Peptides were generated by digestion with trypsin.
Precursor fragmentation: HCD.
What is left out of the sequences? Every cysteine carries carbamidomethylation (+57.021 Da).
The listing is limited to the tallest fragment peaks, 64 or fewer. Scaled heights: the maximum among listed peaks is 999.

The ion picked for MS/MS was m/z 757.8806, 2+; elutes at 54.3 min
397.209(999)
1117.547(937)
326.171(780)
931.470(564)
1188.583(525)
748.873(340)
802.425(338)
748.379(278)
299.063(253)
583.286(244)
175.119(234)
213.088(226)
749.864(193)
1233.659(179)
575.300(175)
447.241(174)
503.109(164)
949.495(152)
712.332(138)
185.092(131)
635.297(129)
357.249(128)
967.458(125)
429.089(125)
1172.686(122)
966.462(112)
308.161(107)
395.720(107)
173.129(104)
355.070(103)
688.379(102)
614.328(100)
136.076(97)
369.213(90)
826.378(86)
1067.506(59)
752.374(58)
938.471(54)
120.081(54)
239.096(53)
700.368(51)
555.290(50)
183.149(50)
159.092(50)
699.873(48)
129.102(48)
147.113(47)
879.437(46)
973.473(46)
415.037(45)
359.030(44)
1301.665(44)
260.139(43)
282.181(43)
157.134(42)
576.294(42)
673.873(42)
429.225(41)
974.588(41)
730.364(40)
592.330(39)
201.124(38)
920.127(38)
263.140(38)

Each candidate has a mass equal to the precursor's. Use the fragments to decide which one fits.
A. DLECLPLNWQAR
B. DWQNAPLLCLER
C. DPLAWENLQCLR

C, peptide DPLAWENLQCLR.

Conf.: 0.90
Peak annotations: b4 at 397.21, b3 at 326.17, parent-H2O²⁺ at 748.87, b5 at 583.29, y1 at 175.12, b2 at 213.09, b6 at 712.33, a2 at 185.09, b3-H2O at 308.16, a4 at 369.21, b7 at 826.38, b9 at 1067.51, y11²⁺ at 700.37, a5 at 555.29, immonium W at 159.09, internal PLA at 282.18, y4 at 576.29